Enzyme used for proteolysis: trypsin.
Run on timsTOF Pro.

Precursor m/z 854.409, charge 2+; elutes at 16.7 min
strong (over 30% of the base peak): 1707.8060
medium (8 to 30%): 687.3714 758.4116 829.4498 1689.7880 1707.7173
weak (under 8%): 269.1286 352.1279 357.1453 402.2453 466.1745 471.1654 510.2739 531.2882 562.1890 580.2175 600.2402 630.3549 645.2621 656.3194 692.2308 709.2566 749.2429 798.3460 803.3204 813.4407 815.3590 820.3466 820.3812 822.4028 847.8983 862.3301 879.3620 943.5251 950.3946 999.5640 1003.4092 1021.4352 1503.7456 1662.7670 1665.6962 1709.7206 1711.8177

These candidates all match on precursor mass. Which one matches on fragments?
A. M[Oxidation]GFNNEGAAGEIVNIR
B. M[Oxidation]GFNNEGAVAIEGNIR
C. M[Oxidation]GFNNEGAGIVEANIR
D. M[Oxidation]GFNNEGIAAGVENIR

D, which is M[Oxidation]GFNNEGIAAGVENIR. Matched ions (b and y): 7 for A, 7 for B, 7 for C and 15 for D.

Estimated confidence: very high, 99%
Matched peaks: 352.1279 is b3+, 402.2453 is y3+, 466.1745 is b4+, 531.2882 is y4+, 580.2175 is b5+, 630.3549 is y5+, 645.2621 is b6-CH4SO+, 687.3714 is y6+, 692.2308 is b6-NH3+, 709.2566 is b6+, 749.2429 is b7-NH3+, 758.4116 is y7+, 815.3590 is b8-CH4SO+, 822.4028 is precursor-CH4SO++, 829.4498 is y8+, 862.3301 is b8-NH3+, 879.3620 is b8+, 950.3946 is b9+, 999.5640 is y10+, 1003.4092 is b10-H2O+, 1021.4352 is b10+, 1503.7456 is y14+, 1707.8060 is precursor+